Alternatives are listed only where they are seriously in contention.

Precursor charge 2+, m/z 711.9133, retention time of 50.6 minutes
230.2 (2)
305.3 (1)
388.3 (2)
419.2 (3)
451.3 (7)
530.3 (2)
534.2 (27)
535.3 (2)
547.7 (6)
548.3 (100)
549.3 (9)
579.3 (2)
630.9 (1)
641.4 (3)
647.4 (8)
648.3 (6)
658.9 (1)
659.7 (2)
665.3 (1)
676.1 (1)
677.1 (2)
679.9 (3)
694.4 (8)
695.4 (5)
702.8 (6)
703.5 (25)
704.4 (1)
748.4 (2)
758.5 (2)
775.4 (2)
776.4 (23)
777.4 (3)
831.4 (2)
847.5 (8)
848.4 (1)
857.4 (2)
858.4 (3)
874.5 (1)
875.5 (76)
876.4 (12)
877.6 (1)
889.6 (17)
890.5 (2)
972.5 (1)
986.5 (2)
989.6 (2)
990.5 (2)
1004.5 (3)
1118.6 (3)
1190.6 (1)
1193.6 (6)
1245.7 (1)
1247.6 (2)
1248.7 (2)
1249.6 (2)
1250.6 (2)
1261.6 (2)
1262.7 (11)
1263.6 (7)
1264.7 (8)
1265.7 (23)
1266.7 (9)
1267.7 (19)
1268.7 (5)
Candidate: (+304.21)-NDNQVPK(+304.21)
Probability correct: 99%
Chemical formula: C49[13C]14H105N13[15N]4O19
Intensity explained: 63%
Backbone bonds with an ion: 6 of 6
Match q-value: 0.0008
Protein match: RPA-related protein RADX (RADX, Q6NSI4)
Residues: 448-454
Ions assigned:
m/z 548.3: y2
m/z 875.5: b5
m/z 534.2: b2
m/z 776.4: b4
m/z 889.6: y5
m/z 876.4: b5 M+1
m/z 549.3: y2 M+1
m/z 847.5: a5
m/z 647.4: y3
m/z 451.3: y1
m/z 702.8: precursor-H2O²⁺
m/z 648.3: b3
m/z 1004.5: y6
m/z 419.2: b1
m/z 858.4: b5-NH3
m/z 777.4: b4 M+1
m/z 775.4: y4
m/z 890.5: y5 M+1
m/z 388.3: y4²⁺
m/z 535.3: b2 M+1
m/z 972.5: b6

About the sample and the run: Sample organism: Homo sapiens. Experimental condition: strain: HEK293; material: streptavidin pulldown of cell lysate; extract: biotinylated proteins (BASU proximity labelling, streptavidin enrichment); mixed conditions: ZIKV sfRNA-BoxB or control RNA motif, Zika virus or mock infection. Proteins were digested with trypsin. Peptides were fragmented with CID and the spectra were recorded on Q Exactive HF. Fragment m/z values are accurate only to about 0.5.